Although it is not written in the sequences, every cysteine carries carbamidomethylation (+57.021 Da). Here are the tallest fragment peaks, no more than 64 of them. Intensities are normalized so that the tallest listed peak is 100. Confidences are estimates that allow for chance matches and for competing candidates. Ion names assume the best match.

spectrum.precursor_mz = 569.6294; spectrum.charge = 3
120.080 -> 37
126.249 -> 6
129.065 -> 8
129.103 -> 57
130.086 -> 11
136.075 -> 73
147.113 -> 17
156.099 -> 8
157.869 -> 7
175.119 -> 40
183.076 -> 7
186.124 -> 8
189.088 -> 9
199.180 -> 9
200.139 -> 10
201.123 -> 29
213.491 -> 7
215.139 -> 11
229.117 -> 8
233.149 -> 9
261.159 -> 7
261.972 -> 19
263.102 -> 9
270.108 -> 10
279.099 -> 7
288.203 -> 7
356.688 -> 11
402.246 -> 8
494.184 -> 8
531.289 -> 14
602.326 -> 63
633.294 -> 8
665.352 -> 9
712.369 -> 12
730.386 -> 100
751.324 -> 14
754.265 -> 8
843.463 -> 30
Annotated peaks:
175.119: y1
288.203: y2
402.246: y3
531.289: y4
602.326: y5
730.386: y6
843.463: y7
751.324: b6
712.369: y6-H2O
356.688: y6-H2O²⁺
136.075: imm Y
Ranked matches:
- EKSEYNIIQAENIR	99%
Theoretical neutral mass: 1705.8635 Da
Mass error: +1.7 ppm
From protein: F-BAR domain-containing protein (TRIADDRAFT_55951, B3RTJ9)
Location: 82-95
Measured neutral mass: 1705.866 Da

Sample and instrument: The sample originates from Trichoplax sp. H2. Experimental condition: material: whole animals. Digestion of the proteins employed trypsin. Recorded with HCD fragmentation (instrument: Q Exactive).